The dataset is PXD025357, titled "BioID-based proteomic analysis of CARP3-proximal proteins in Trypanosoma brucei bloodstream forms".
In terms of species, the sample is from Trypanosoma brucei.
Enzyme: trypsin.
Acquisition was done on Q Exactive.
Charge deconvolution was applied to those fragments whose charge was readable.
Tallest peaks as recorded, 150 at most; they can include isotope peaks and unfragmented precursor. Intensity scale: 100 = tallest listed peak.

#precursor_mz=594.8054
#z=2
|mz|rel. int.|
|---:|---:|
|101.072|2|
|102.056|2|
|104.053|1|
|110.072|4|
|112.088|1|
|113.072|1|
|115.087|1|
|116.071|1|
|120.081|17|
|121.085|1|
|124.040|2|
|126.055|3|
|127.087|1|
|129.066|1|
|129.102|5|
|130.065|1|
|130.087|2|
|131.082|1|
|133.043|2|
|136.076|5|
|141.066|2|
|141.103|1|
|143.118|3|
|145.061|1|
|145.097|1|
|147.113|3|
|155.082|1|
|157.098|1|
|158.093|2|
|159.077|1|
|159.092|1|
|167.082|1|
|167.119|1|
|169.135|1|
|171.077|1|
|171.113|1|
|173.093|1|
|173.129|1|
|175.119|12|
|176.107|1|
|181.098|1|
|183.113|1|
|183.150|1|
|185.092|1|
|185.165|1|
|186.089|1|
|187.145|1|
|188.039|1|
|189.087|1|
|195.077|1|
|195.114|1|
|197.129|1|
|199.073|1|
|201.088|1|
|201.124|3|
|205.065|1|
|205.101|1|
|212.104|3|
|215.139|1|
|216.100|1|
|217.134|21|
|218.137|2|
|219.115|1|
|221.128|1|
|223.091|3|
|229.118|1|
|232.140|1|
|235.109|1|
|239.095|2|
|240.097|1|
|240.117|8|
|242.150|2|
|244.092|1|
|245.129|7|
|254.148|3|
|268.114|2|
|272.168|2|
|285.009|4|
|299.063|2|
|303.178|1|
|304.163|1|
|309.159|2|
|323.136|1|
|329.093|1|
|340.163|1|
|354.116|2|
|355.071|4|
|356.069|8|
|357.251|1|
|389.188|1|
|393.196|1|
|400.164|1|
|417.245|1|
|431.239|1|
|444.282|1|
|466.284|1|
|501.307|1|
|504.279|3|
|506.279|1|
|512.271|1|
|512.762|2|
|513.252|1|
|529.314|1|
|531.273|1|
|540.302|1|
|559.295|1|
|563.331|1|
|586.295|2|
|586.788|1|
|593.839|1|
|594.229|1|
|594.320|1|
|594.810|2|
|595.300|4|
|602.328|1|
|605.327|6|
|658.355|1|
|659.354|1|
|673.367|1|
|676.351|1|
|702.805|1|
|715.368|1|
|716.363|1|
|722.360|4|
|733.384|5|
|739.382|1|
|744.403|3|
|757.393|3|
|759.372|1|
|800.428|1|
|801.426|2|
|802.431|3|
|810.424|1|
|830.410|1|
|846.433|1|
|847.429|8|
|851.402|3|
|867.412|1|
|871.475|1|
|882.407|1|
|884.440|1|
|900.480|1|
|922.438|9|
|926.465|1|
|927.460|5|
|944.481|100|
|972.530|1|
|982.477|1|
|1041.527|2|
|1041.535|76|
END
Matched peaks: 101.072 [imm. Q], 102.056 [imm. E], 112.088 [imm. R-NH3], 120.081 [imm. F], 121.085 [imm. F iso1], 158.093 [y1-NH3], 167.119 [int(PP-CO)], 171.077 [int(TS-H2O)], 173.129 [int(SI-CO)], 175.119 [y1], 183.113 [int(SI-H2O)], 189.087 [int(TS)], 195.114 [int(PP)], 201.124 [int(SI)], 212.104 [int(PN)], 217.134 [a2], 218.137 [a2 iso1], 245.129 [b2], 304.163 [y2], 309.159 [int(PPN)], 340.163 [int(PNQ)], 417.245 [y3], 504.279 [y4], 512.762 [y9-NH3(2+)], 586.295 [prec-NH3(2+)], 605.327 [y5], 715.368 [y6-H2O], 716.363 [y6-NH3], 733.384 [y6], 847.429 [y7], 926.465 [y8-H2O], 927.460 [y8-NH3], 944.481 [y8], 1041.535 [y9]
ID: FPPNQTSIER
Posterior probability: 0.99
Calculated monoisotopic mass: 1187.5935 Da
Matched intensity: 64%
Protein: Calpain, putative cysteine peptidase, Clan CA, family C2, putative (TB927.1.2120, Q4GZ09)
Protein's organism: Trypanosoma brucei
Precursor neutral mass: 1187.596 Da
Order not fixed by the main ion series: none